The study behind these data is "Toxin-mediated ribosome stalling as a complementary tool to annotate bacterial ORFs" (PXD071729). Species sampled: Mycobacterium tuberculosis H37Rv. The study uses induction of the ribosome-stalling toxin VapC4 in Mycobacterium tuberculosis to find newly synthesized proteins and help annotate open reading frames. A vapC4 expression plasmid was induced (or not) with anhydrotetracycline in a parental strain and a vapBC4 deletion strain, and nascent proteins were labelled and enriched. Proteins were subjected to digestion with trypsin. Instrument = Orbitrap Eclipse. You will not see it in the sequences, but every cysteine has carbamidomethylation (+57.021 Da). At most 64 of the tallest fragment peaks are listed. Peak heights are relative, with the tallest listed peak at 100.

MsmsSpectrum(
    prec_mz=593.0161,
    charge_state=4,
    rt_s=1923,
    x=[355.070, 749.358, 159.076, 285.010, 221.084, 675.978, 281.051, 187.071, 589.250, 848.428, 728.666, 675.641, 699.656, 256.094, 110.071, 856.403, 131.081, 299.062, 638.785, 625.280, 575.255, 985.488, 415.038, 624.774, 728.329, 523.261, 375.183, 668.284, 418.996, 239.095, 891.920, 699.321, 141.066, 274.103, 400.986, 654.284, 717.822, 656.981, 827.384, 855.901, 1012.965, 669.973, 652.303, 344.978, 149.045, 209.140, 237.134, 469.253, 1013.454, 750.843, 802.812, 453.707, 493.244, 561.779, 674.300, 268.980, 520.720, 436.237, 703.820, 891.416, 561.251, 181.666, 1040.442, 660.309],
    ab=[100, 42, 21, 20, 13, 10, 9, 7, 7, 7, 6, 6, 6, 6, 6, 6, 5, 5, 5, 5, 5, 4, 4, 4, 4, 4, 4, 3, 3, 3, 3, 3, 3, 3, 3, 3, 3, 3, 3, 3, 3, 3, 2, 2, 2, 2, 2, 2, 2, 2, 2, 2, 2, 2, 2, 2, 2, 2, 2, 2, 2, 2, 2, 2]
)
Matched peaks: [(436.24, "y(4)"), (523.26, "y(5) +S"), (652.30, "y(6) +E"), (749.36, "y(7) +P"), (375.18, "y(7)++"), (848.43, "y(8) +V"), (985.49, "y(9) +H"), (493.24, "y(9)++"), (561.78, "y(10)++ +H"), (827.38, "y(14)++"), (855.90, "y(15)++ +G"), (891.42, "y(16)++ +A"), (1012.97, "y(19)++ +GGE"), (675.64, "y(19)+++"), (699.32, "y(20)+++ +A"), (728.33, "y(21)+++ +S"), (187.07, "b(2) +DA"), (274.10, "b(3) +S"), (256.09, "b(3)-H2O"), (159.08, "a(2)"), (110.07, "immonium H"), (675.98, "y(19)+++ isotope"), (699.66, "y(20)+++ isotope"), (728.67, "y(21)+++ isotope"), (891.92, "y(16)++ isotope")]
Potential peptides:
1. DASAGGEAGHQEHHHVPESGFGR (99%)
Molecular formula: C98H141N35O35
Mass error: +1.0 ppm
Bonds covered: 13 of 22
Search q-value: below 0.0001
Source protein: Probable iron-sulfur-binding reductase (Rv0338c, O33268)
Protein positions: 339-361
Organism: Mycobacterium tuberculosis
Order taken from the database: D1-A2, G5-E7, H10-H13, G20-R23